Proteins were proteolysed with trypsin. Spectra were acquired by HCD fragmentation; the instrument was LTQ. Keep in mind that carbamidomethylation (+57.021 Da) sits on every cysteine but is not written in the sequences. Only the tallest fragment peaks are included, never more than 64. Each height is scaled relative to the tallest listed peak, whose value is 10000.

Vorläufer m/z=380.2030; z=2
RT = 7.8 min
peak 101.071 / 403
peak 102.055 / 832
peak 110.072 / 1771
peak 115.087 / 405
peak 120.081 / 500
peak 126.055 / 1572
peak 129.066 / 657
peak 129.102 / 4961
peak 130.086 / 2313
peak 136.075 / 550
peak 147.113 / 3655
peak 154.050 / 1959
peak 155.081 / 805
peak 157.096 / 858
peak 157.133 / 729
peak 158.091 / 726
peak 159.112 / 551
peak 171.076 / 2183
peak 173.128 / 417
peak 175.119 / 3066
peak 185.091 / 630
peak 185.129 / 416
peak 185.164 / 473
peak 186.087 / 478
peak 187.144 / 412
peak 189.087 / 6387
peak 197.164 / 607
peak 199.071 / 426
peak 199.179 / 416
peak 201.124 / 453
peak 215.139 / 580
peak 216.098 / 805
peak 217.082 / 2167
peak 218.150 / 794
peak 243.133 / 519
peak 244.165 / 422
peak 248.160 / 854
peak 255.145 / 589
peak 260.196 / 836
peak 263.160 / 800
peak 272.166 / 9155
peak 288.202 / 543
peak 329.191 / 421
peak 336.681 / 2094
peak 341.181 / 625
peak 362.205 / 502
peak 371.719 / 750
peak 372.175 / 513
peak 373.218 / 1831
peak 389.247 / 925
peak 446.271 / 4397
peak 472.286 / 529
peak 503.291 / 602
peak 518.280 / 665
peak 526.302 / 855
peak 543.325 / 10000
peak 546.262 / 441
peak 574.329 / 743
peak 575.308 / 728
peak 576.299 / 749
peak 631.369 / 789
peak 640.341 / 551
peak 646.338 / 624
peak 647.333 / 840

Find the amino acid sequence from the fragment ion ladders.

The precursor sits at m/z 380.2030 with charge 2+, so the neutral mass is 758.391 Da.

y series, read from the C-terminus, beginning at water plus a proton (19.018):
y1 175.119: +156.101 = R
y2 288.202: +113.083 = L/I
y3 389.247: +101.045 = T
y4 446.271: +57.024 = G
y5 543.325: +97.054 = P
From the final y ion to the whole peptide (MH+): 216.07 = perhaps D + T, or E + S (order unknown)

That gives <gap 216.07>PGTLR; these steps do not settle the rest. Each L may be isoleucine.

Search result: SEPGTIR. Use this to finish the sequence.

Gap 216.07 -> SE (216.075)
Peptide mass: 758.392 Da (calculated).

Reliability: confident
Ions assigned:
175.12  y1
288.20  y2
389.25  y3
446.27  y4
543.33  y5
272.17  y5++
217.08  b2
158.09  y1-NH3
526.30  y5-NH3
263.16  y5-H2O++
199.07  b2-H2O
189.09  a2
155.08  internal PG
187.14  internal TI-CO
215.14  internal TI
102.06  Imm-E